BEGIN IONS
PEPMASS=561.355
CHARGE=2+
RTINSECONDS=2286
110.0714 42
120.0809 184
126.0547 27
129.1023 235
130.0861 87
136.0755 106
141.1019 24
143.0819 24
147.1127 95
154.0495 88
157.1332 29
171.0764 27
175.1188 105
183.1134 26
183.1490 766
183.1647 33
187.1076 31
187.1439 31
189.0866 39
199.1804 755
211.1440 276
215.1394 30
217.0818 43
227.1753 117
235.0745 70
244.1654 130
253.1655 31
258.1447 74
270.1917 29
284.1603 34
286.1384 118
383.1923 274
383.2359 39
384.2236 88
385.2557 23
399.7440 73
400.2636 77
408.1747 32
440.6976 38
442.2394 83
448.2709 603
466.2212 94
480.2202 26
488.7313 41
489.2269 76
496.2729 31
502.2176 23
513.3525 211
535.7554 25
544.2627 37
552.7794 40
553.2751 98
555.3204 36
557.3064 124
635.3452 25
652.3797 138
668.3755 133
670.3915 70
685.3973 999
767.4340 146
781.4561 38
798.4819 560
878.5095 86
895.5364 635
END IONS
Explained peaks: y1 = 147.1127, y2 = 244.1654, y3 = 400.2636, y4 = 513.3525, y5 = 685.3973, y6 = 798.4819, y6(2+) = 399.7440, y7 = 895.5364, y7(2+) = 448.2709, b2 = 227.1753, y1-18 = 129.1023, y1-17 = 130.0861, y3-17 = 383.2359, y5-17 = 668.3755, y6-17 = 781.4561, y7-17 = 878.5095, a2 = 199.1804, int LP-28 = 183.1490, int LP = 211.1440, int LD[Carbamidomethyl]-28 = 258.1447, int LR = 270.1917, int LD[Carbamidomethyl] = 286.1384, int PLD[Carbamidomethyl] = 383.1923, int D[Carbamidomethyl]LR = 442.2394, int LPLD[Carbamidomethyl] = 496.2729, int LD[Carbamidomethyl]LR = 555.3204, int PLD[Carbamidomethyl]LR = 652.3797
Peptide matches:
1) LLPLD[Carbamidomethyl]LRPK: 90%
Intensity explained: 77% | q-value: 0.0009 | Order taken from the database: none

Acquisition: Organism of origin: Arabidopsis thaliana. Recorded for this sample: material: seedlings, 3 days old; strain: Col-0; genotype: pACTIN2::FLAG-eL18y transgenic; extract: anti-FLAG immunoprecipitate; method: in-gel digest, nanoLC-MS/MS Q Exactive. Peptides were generated by digestion with trypsin. The method of fragmentation was HCD.